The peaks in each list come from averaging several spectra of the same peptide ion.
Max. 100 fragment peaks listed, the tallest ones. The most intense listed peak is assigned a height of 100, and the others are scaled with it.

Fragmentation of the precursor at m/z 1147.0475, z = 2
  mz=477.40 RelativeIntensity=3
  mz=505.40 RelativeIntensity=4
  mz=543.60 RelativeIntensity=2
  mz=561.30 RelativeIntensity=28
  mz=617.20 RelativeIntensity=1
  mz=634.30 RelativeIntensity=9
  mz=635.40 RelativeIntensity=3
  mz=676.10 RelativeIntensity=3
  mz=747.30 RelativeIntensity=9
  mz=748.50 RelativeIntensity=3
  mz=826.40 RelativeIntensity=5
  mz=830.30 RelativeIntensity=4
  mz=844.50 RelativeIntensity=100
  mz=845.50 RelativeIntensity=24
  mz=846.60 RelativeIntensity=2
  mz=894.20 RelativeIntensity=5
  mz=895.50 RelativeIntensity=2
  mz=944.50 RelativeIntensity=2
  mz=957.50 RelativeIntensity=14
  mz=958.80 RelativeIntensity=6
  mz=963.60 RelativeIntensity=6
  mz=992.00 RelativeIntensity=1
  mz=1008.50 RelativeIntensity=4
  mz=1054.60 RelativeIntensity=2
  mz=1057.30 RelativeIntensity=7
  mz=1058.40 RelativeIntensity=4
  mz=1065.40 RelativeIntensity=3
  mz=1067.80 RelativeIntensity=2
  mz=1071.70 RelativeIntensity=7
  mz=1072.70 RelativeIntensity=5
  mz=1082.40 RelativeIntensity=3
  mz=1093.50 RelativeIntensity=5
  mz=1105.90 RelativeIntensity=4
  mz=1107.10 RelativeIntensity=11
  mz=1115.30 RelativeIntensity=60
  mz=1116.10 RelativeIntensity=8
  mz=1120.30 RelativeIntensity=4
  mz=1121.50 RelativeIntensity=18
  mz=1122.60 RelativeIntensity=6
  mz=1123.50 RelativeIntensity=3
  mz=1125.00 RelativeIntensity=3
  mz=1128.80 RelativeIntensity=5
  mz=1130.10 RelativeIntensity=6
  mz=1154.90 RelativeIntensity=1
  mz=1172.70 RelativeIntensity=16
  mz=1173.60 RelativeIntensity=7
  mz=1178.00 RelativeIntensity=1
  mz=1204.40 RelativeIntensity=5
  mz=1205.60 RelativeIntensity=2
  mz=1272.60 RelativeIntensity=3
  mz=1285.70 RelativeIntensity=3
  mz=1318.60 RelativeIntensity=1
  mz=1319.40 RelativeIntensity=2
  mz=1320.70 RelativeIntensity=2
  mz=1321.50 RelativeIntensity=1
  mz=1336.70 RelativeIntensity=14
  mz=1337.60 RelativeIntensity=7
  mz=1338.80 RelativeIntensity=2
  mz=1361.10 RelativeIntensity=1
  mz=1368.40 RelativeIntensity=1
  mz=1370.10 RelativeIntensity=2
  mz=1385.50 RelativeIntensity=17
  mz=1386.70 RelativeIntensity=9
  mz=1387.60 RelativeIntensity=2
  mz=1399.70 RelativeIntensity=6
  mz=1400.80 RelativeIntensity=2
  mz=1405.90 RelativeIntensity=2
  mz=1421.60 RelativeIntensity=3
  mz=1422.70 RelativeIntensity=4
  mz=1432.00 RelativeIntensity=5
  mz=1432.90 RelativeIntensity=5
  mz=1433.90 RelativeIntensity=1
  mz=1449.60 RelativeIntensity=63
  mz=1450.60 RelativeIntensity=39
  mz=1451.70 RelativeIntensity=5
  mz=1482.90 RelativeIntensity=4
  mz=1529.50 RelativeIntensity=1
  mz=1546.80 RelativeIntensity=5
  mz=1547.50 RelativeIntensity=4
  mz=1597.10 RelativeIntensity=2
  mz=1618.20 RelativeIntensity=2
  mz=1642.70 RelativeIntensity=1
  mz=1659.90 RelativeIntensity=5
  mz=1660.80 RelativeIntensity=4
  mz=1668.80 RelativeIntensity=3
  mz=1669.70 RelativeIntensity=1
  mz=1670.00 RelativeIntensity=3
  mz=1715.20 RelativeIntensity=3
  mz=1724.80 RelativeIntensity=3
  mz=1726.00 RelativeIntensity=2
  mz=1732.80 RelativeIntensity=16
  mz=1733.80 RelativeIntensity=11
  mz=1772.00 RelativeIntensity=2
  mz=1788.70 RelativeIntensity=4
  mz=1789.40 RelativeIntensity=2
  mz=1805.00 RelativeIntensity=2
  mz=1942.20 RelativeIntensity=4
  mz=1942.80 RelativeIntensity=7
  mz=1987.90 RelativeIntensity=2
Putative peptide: Q[Gln->pyro-Glu]NAAHEIM[Oxidation]NITNIPADASDLR - 99%
Calculated monoisotopic mass: 2292.0805 Da | Share of listed intensity explained: 62% | Source protein: Probable ADP-ribosylation factor-binding protein C1F3.05 (SPAC1F3.05, Q10410) | Residues: 466-486 | Residues whose order the peaks leave open: Q1-A4, I7-M8, P14-D16, A17-R21
Fragment annotation: 844.50 is y8 | 1449.60 is b13 | 1450.60 is b13+i | 561.30 is y5 | 845.50 is y8+i | 1121.50 is b10 | 1172.70 is y11 | 1732.80 is b16 | 1336.70 is b12 | 957.50 is y9 | 1733.80 is b16+i | 747.30 is b7 or y7 | 634.30 is b6 | 1337.60 is b12+i | 1173.60 is y11+i | 1071.70 is y10 | 963.60 is y17^2 | 1399.70 is y13 | 1122.60 is b10+i | 1093.50 is a10 | 826.40 is y8-18 | 1659.90 is y15 | 1204.40 is b11-18 | 1072.70 is y10+i | 1008.50 is b9 | 505.40 is b5 | 1660.80 is y15+i | 1285.70 is y12 | 635.40 is b6+i | 1400.80 is y13+i | 1987.90 is b19-18 | 1054.60 is y10-17 | 1318.60 is b12-18

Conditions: Sample from Schizosaccharomyces pombe. The spectra were recorded with CID fragmentation. The fragment scans are low resolution (about ±0.5 m/z).